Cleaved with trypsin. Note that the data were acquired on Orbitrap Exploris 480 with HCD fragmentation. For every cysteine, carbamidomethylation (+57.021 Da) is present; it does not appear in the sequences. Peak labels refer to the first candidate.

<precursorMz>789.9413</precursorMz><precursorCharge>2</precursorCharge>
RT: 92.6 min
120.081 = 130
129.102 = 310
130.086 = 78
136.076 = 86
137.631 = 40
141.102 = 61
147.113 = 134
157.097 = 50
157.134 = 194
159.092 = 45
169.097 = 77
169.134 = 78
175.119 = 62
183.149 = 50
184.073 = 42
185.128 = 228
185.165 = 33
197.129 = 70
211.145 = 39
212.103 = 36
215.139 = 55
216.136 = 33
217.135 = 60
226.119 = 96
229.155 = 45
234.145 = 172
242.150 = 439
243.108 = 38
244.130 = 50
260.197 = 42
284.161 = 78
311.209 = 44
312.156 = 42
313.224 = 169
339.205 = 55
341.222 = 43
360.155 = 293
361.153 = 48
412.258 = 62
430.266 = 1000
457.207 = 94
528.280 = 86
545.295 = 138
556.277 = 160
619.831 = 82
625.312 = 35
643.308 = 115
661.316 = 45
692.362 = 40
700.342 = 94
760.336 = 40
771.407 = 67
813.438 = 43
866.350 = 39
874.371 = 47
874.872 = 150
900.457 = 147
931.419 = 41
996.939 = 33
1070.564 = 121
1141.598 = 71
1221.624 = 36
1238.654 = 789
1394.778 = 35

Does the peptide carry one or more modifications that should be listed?
No.

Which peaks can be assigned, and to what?
y1 +R (175.119), y6 (700.342), y8 +SI (900.457), y10 +GL (1070.564), y11 +A (1141.598), y12 +P (1238.654), y12 2+ (619.831), b2 +AI (185.128), b3 +G (242.150), b4 +V (341.222), y12-NH3 (1221.624), a2 (157.134), a4 (313.224), int PAG (226.119), int PAGL (339.205), Imm-F (120.081)

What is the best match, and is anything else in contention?
AIGVPAGLSISFFSGR (very likely, 90%)

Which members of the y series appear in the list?
y1, y6, y8, y10, y11 and y12.

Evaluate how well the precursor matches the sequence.
theoretical_mz=789.9356; error=+7.3 ppm.

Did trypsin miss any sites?
It has none.

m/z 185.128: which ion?
At m/z 185.128: b2, corresponding to the first 2 residues (AI), charge 1+.